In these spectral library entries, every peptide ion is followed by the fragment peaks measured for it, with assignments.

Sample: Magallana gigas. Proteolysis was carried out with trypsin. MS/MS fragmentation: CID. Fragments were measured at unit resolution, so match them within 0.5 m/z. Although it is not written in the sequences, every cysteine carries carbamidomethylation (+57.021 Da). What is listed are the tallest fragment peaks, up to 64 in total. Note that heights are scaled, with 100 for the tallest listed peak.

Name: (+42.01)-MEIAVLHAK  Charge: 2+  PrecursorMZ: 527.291
mz: 174.03 height: 13 ann: b1
mz: 218.18 height: 7 ann: y2
mz: 237.14 height: 11
mz: 265.14 height: 6
mz: 303.16 height: 35 ann: b2
mz: 304.21 height: 4
mz: 355.25 height: 18 ann: y3
mz: 356.29 height: 3 ann: y3 13C
mz: 376.40 height: 13 ann: y7(2+)
mz: 388.19 height: 9 ann: a3
mz: 416.18 height: 34 ann: b3
mz: 417.22 height: 7 ann: b3 13C
mz: 431.94 height: 63
mz: 440.74 height: 20 ann: y8(2+)
mz: 441.35 height: 10
mz: 468.30 height: 33 ann: y4
mz: 469.33 height: 11 ann: y4 13C
mz: 486.21 height: 3
mz: 487.21 height: 36 ann: b4
mz: 488.21 height: 9 ann: b4 13C
mz: 500.44 height: 4
mz: 503.19 height: 4
mz: 505.50 height: 4
mz: 507.04 height: 3
mz: 509.19 height: 5
mz: 509.79 height: 33
mz: 511.68 height: 3
mz: 513.04 height: 4
mz: 514.96 height: 5
mz: 518.06 height: 20
mz: 518.82 height: 6
mz: 550.07 height: 7
mz: 550.82 height: 3
mz: 567.33 height: 46 ann: y5
mz: 568.35 height: 11 ann: y5 13C
mz: 586.23 height: 18 ann: b5
mz: 587.32 height: 6 ann: b5 13C
mz: 606.51 height: 3
mz: 607.57 height: 6
mz: 608.38 height: 5
mz: 620.38 height: 4 ann: y6-H2O
mz: 626.54 height: 4
mz: 638.40 height: 100 ann: y6
mz: 639.38 height: 28 ann: y6 13C
mz: 646.48 height: 3
mz: 657.15 height: 67
mz: 657.95 height: 26
mz: 658.96 height: 4
mz: 677.00 height: 3
mz: 682.12 height: 4
mz: 683.14 height: 11
mz: 699.33 height: 4 ann: b6
mz: 700.38 height: 3
mz: 733.30 height: 4
mz: 738.94 height: 4
mz: 751.45 height: 34 ann: y7
mz: 752.46 height: 12 ann: y7 13C
mz: 836.40 height: 13 ann: b7
mz: 837.36 height: 5 ann: b7 13C
mz: 862.45 height: 3 ann: y8-H2O
mz: 880.43 height: 12 ann: y8
mz: 881.47 height: 4 ann: y8 13C
mz: 907.39 height: 7 ann: b8
mz: 908.39 height: 3 ann: b8 13C
Assignment confidence: confident